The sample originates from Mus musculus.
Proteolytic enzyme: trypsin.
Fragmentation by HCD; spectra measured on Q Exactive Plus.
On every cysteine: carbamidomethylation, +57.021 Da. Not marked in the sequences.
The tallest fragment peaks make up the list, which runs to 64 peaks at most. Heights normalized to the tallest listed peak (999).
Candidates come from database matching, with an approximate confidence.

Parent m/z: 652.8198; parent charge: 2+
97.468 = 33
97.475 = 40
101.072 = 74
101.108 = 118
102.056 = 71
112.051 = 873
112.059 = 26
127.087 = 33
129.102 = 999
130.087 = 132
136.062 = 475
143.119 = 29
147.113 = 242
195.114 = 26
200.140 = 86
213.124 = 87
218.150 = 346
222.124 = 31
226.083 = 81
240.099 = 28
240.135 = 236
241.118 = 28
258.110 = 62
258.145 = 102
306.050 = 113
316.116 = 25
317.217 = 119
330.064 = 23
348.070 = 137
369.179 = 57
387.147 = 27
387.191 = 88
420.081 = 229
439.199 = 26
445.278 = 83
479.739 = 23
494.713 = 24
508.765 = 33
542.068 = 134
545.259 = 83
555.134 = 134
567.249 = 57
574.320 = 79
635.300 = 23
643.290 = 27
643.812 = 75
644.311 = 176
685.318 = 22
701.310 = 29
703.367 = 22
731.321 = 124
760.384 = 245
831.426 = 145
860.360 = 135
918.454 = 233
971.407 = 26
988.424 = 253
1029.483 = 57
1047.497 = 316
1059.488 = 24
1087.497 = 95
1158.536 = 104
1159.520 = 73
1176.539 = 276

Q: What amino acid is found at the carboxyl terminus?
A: That is lysine (K).

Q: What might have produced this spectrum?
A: KEESAGEEQVAK 0.99

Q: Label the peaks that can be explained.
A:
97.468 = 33 ?
97.475 = 40 ?
101.072 = 74 imm(Q)
101.108 = 118 a1
102.056 = 71 imm(E)
112.051 = 873 ?
112.059 = 26 ?
127.087 = 33 ?
129.102 = 999 y1-H2O
130.087 = 132 y1-NH3
136.062 = 475 ?
143.119 = 29 ?
147.113 = 242 y1
195.114 = 26 ?
200.140 = 86 y2-H2O
213.124 = 87 ?
218.150 = 346 y2
222.124 = 31 ?
226.083 = 81 ?
240.099 = 28 int(EQ-H2O)
240.135 = 236 b2-H2O
241.118 = 28 b2-NH3
258.110 = 62 int(EQ)
258.145 = 102 b2
306.050 = 113 ?
316.116 = 25 int(GEE)
317.217 = 119 y3
330.064 = 23 ?
348.070 = 137 ?
369.179 = 57 b3-H2O
387.147 = 27 ?
387.191 = 88 b3
420.081 = 229 ?
439.199 = 26 ?
445.278 = 83 y4
479.739 = 23 ?
494.713 = 24 b9++
508.765 = 33 ?
542.068 = 134 ?
545.259 = 83 b5
555.134 = 134 ?
567.249 = 57 ?
574.320 = 79 y5
635.300 = 23 ?
643.290 = 27 ?
643.812 = 75 prec-H2O++
644.311 = 176 prec-NH3++
685.318 = 22 ?
701.310 = 29 ?
703.367 = 22 y6
731.321 = 124 b7
760.384 = 245 y7
831.426 = 145 y8
860.360 = 135 b8
918.454 = 233 y9
971.407 = 26 ?
988.424 = 253 b9
1029.483 = 57 y10-H2O
1047.497 = 316 y10
1059.488 = 24 ?
1087.497 = 95 b10
1158.536 = 104 b11
1159.520 = 73 y11-NH3
1176.539 = 276 y11

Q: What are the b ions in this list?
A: b2, b3, b5, b7, b8, b9, b10 and b11.